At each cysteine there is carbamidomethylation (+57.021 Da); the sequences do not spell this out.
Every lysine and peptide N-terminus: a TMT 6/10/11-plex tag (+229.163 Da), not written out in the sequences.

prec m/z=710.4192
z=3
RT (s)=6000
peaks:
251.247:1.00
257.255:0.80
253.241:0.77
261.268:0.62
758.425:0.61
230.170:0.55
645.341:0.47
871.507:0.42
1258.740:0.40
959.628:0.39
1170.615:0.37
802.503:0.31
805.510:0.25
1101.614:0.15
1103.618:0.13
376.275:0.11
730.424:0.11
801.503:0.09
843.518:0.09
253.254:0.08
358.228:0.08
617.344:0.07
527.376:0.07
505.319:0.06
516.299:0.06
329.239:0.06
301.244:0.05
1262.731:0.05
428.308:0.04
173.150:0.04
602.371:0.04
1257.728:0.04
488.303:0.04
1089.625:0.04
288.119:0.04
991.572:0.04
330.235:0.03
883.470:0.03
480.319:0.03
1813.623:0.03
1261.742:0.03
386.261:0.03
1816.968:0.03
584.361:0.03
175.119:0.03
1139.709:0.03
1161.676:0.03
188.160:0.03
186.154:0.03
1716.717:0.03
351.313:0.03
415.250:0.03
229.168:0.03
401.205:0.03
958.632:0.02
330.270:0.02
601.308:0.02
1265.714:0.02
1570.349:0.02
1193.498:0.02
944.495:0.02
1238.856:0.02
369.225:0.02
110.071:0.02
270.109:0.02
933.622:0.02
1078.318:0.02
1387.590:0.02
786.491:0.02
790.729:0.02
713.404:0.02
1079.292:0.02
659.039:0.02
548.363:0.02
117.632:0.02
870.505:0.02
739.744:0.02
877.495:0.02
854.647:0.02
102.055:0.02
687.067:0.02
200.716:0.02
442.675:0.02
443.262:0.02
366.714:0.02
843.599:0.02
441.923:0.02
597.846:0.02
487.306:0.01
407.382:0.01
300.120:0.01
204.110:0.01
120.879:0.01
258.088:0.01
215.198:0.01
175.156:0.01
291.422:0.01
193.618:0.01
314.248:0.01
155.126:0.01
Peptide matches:
1) QGTELIPSDPKEK (0.98)
Mods: only the fixed ones
Error: +0.4 ppm
Share of listed intensity explained: 42%
Protein match: Glutathione S-transferase (MGAL_10B042875, A0A8B6BDZ8)
Neutral mass: 2128.236 Da
Stretches of unproven order: S8-D9, P10-K11
Matched peaks: Imm-E at 102.055, whole tag at 230.170, internal GTE-H2O at 270.109, internal GTE at 288.119, internal PSD at 300.120, a(1) at 330.235, b(1) at 358.228, y(1) at 376.275, internal GTEL at 401.205, b(2) at 415.250, y(4)^2 at 480.319, y(2)-H2O at 487.306, a(3) at 488.303, y(2) at 505.319, b(3) at 516.299, internal PKE at 584.361, a(4) at 617.344, b(4) at 645.341, a(5) at 730.424, b(5) at 758.425, a(6) at 843.518, b(6) at 871.507, b(12)^2 at 877.495, internal PSDPKE at 883.470, y(4) at 959.628, y(6) at 1161.676, b(9) at 1170.615, y(7) at 1258.740

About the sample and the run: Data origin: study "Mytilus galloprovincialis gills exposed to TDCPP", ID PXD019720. Sampled organism(s): Mytilus galloprovincialis. Digestion: trypsin. Acquired on LTQ Orbitrap Elite.